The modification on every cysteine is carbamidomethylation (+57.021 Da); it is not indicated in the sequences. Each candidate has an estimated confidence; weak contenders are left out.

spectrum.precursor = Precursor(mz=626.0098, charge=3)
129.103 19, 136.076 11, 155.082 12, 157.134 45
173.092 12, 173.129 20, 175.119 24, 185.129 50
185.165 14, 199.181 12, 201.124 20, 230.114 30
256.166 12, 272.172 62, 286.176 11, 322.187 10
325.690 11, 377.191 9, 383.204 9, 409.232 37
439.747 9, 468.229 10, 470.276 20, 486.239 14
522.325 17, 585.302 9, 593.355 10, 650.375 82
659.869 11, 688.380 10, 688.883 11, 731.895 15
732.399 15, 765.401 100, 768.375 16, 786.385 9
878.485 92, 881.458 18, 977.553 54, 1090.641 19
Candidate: LATQSGPMLVIDGALHPR
Conf.: confident
Chemical formula: C82H138N24O24S | Matched intensity: 81% | Taxon: Paracoccus denitrificans | Observed mass: 1875.008 Da | Order not fixed by the main ion series: L1-A2, P7-M8, A14-L15
Assignments: 175.12 y1, 272.17 y2, 409.23 y3, 593.36 y5, 650.38 y6, 325.69 y6 2+, 765.40 y7, 383.20 y7 2+, 878.49 y8, 439.75 y8 2+, 977.55 y9, 1090.64 y10, 659.87 y12 2+, 688.38 y13 2+, 731.90 y14 2+, 185.13 b2, 286.18 b3, 786.39 b8, 768.38 b8-H2O, 881.46 b9-H2O, 157.13 a2, 155.08 int(GP), 173.09 int(AT), 230.11 int(TQ), 322.19 int(ALH), 688.88 y13 2+ iso1, 732.40 y14 2+ iso1

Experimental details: The sample originates from Paracoccus denitrificans PD1222. Sample conditions: strain: PD1222; material: cells; time: mid-exponential phase; extract: SDS lysate, tryptic peptides (SP3). Digestion: trypsin. Note that the instrument was Q Exactive.